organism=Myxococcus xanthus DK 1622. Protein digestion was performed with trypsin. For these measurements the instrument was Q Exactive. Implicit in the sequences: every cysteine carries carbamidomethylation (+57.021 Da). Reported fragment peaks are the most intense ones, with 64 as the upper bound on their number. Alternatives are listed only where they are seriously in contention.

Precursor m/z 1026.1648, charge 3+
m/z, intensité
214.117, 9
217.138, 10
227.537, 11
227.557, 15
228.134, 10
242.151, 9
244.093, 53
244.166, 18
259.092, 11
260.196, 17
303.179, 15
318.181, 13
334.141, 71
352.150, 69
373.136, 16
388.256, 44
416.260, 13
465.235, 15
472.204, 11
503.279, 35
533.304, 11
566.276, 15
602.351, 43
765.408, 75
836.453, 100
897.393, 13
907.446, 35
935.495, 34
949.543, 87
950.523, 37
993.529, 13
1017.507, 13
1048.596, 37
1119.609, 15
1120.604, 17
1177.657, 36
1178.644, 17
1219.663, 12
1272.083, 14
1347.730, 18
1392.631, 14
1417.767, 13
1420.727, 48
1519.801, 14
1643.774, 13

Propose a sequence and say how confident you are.
1. STYITDDTEQNAAFVNEEVLAYVN(+0.98)GAIK, 99%

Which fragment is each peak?
int(VN) = 214.12, int(GAI) = 242.15, int(NE) = 244.09, int(EE) = 259.09, y2 = 260.20, int(AFV) = 318.18, b3-H2O = 334.14, b3 = 352.15, int(NEE) = 373.14, y4 = 388.26, b4 = 465.24, int(VNEE) = 472.20, y5 = 503.28, b5 = 566.28, y6 = 602.35, y7 = 765.41, y8 = 836.45, b8 = 897.39, y9 = 949.54, y19-NH3 2+ = 1017.51, y10 = 1048.60, y11 = 1177.66, y13 = 1420.73, y14 = 1519.80